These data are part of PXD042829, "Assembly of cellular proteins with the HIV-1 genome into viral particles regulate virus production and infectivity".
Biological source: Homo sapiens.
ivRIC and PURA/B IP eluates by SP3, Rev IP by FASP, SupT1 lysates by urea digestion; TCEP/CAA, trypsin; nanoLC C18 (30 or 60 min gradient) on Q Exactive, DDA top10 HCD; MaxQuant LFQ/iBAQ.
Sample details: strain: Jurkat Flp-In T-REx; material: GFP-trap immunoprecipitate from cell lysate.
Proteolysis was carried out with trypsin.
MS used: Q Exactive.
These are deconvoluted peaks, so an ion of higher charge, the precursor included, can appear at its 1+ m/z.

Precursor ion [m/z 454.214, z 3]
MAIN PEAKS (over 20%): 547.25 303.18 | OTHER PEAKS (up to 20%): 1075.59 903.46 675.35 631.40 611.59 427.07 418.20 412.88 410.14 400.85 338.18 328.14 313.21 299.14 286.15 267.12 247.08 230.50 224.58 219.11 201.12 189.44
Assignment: YYMDLKEN[Deamidated]QR
Match probability: 99%
Formula: C59H89N15O20S | Intensity explained: 74% | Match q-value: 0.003 | Source protein: Transcriptional activator protein Pur-alpha (PURA, Q00577) | Protein positions: 155-164 | Organism: Homo sapiens | Neutral mass: 1359.620 Da | Order not shown by the fragments: Y1-M3, D4-L5, Q9-R10
Annotation:
internal MD 247.08
y2-NH3 286.15
a2 299.14
y2 303.18
y5++ 338.18
internal YMD 410.14
y3 418.20
y4 547.25
y5 675.35
y7 903.46